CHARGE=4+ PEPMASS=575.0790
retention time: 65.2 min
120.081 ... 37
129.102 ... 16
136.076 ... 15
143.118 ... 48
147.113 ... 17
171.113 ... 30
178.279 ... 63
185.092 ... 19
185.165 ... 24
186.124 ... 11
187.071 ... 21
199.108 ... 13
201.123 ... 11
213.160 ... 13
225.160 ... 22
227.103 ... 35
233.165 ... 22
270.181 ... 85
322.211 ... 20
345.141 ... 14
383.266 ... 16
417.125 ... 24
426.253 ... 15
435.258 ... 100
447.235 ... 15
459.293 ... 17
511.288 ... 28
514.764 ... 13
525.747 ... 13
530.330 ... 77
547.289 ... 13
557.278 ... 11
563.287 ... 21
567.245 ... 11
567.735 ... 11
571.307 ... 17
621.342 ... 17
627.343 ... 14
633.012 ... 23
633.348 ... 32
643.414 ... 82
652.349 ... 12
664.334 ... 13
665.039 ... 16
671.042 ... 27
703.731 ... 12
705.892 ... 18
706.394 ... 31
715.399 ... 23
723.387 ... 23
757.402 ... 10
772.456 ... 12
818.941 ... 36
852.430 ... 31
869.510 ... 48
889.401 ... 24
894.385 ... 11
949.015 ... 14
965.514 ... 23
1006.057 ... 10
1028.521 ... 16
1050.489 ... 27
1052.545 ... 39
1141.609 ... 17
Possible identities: {"GLVLFTYLHLAAEPELAQALK": "very likely, 90%"}
Modified residues: none
Formula: C109H173N25O29
Precursor mass error: +1.6 ppm
Matched intensity: 52%
Bond coverage: 9 of 20
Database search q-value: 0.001
Protein match: Alanine dehydrogenase (ald, Q08352)
Observed mass: 2296.287 Da
Order not shown by the fragments: G1-L2, T6-E13, L16-A17, Q18-L20
Interpreted peaks:
F immonium: 120.081
y_1-H2O: 129.102
Y immonium: 136.076
a_2: 143.118
y_1: 147.113
b_2: 171.113
internal-LV-CO: 185.165
internal-EP-CO: 199.108
internal-LV: 213.160
internal-EP: 227.103
b_3: 270.181
y_6++: 322.211
b_4: 383.266
y_8-H2O++: 426.253
y_8++: 435.258
y_4: 459.293
b_5: 530.330
y_6: 643.414
b_13-H2O++: 705.892
b_13-H2O++ M+1: 706.394
y_7: 772.456
b_15-H2O++: 818.941
y_8: 869.510
y_17-H2O++: 949.015
y_18-NH3++: 1006.057

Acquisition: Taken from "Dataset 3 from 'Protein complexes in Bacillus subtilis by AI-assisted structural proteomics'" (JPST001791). Sample from Bacillus subtilis subsp. subtilis str. 168. Digestion protease: trypsin. The mass spectrometer used for acquisition was Orbitrap Fusion Lumos.